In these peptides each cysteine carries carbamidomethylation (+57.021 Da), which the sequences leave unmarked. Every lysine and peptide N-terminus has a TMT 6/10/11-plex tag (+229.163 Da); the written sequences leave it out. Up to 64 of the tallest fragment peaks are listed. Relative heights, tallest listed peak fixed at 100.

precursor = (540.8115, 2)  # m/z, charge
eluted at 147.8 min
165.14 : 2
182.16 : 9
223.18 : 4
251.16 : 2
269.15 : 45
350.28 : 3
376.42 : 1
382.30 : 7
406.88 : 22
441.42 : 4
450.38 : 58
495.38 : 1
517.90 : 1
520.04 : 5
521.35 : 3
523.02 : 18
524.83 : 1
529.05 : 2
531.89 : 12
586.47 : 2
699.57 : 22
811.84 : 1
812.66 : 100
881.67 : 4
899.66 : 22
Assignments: 182.16 y1 +Y; 269.15 y2 +S; 382.30 y3 +I; 495.38 y4 +I; 586.47 b3 +ELN; 699.57 b4 +I; 812.66 b5 +I; 899.66 b6 +S; 165.14 y1-17; 251.16 y2-18; 881.67 b6-18; 531.89 parent-18^2
Possible sequences: {"ELNIISY": 0.99}
Elemental formula: C47[13C]4H82N9[15N]O15 | Theoretical neutral mass: 1079.6066 Da | Backbone bonds with an ion: 4 of 6 | Observed mass: 1079.608 Da

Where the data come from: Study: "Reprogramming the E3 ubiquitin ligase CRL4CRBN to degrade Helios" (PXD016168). Species: Homo sapiens. Sample conditions: run type: fraction series; strain: Jurkat; material: cells; health: T-cell acute lymphoblastic leukemia cell line; time: 4 hours; tmt channels: vehicle (DMSO) x3, ALV1 1 µM, ALV2 1 µM; fraction: 18. The protease here was trypsin. Note that the data were acquired on Orbitrap Fusion Lumos with CID fragmentation. Low-resolution MS/MS; allow 0.5 m/z on fragment masses.